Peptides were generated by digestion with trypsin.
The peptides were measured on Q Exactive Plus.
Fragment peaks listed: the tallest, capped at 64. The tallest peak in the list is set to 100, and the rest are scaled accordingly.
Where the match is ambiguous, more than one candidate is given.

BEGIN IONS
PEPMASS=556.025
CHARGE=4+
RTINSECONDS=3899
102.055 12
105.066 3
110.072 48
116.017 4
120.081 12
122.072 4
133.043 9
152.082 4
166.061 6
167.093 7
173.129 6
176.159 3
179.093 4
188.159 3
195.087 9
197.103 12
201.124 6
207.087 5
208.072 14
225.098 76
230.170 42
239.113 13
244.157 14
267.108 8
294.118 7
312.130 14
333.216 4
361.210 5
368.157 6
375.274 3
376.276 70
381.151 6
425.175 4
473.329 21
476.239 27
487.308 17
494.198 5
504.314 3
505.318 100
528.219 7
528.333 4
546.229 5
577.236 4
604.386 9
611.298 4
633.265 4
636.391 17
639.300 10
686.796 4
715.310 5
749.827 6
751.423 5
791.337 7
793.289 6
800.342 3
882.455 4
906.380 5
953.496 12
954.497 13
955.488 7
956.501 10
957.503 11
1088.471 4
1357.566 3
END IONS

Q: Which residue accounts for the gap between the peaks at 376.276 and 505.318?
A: The residue mass of glutamate (E) is 129.043, which matches the gap of 129.042.

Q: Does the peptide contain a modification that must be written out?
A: Affirmative: carbamidomethylation on C7 and a TMT 6/10/11-plex tag on K18.

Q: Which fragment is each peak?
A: {"y1 +K[TMT6plex]": 376.28, "y2 +E": 505.32, "y3 +V": 604.39, "y15++": 955.49, "b2 +SH": 225.10, "b3 +S": 312.13, "b5 +SF": 546.23, "b6 +S": 633.27, "b7 +C[Carbamidomethyl]": 793.29, "b8 +L": 906.38, "b12++": 686.80, "b13++ +G": 715.31, "y2-H2O": 487.31, "y2-H2O++": 244.16, "b2-H2O": 207.09, "b3-H2O": 294.12, "b4-H2O": 381.15, "b5-H2O": 528.22, "b10-H2O": 1088.47, "b14-H2O++": 749.83, "b15-H2O++": 800.34, "a2": 197.10, "int(VT-CO)": 173.13, "int(VT)": 201.12, "int(TH)": 239.11, "int(HE)": 267.11, "int(THE)": 368.16, "int(THEG)": 425.18, "Imm-E": 102.06, "Imm-H": 110.07, "Imm-F": 120.08, "Imm-C(cam)": 133.04, "intact tag": 230.17}

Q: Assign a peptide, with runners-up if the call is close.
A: SHSSFSC[Carbamidomethyl]LVTHEGSTVEK[TMT6plex], confident, 99%

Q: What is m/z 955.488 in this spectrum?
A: The annotation at m/z 955.488 is y15++, which stands for the last 15 residues (SFSCLVTHEGSTVEK), charge 2+.

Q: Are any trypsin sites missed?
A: No.